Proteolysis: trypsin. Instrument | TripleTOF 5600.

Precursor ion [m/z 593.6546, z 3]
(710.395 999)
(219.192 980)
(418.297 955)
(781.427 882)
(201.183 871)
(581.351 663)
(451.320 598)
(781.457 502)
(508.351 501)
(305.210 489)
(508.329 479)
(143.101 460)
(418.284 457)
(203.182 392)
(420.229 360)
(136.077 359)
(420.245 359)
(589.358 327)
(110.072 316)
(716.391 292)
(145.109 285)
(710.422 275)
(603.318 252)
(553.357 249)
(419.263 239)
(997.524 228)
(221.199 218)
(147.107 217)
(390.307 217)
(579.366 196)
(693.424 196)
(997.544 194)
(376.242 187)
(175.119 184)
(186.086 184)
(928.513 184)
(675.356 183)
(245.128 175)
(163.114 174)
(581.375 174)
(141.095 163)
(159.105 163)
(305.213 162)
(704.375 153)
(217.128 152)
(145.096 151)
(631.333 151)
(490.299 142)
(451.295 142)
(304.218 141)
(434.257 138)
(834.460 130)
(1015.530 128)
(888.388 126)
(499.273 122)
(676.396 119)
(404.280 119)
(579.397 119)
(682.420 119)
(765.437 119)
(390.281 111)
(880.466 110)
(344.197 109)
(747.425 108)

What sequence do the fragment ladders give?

Charge 3+ and m/z 593.6546 put the neutral mass of the precursor at 1777.942 Da.

y ions in order from the C-terminus, measured from water plus a proton (19.018):
y1 451.320: +432.302 = K(+304.21)
y2 508.329: +57.009 = G
y3 579.366: +71.037 = A
y4 693.424: +114.058 = N
Step from the last y ion to MH+: 1085.53 = unidentified residues

Reading the b ions from the N-terminus, with a proton (1.007) as the start:
b1 418.297: +417.290 = L/I with the terminal +304.21
b2 581.351: +163.054 = Y
b3 710.395: +129.044 = E
b4 781.427: +71.032 = A
b5 928.513: +147.086 = F
b6 1015.530: +87.017 = S

Joining the ladders at b 1015.530 and y 693.424: 71.00 = A

The peptide in the match is (+304.21)-LYEAFSANAGK(+304.21), at 1777.982 Da by calculation. The masses do not tell L from I, so that choice is not read from the ladders.

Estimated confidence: secure
Peaks accounted for: imm(Y) at 136.077; intact tag at 305.210; a1 at 390.307; b1 at 418.297; y1 at 451.320; y2 at 508.329; a2 at 553.357; y3 at 579.366; b2 at 581.351; y4-NH3 at 676.396; a3 at 682.420; y4 at 693.424; b3 at 710.395; y5-NH3 at 747.425; b4 at 781.427; y6-NH3 at 834.460; b5 at 928.513; b6-H2O at 997.524; b6 at 1015.530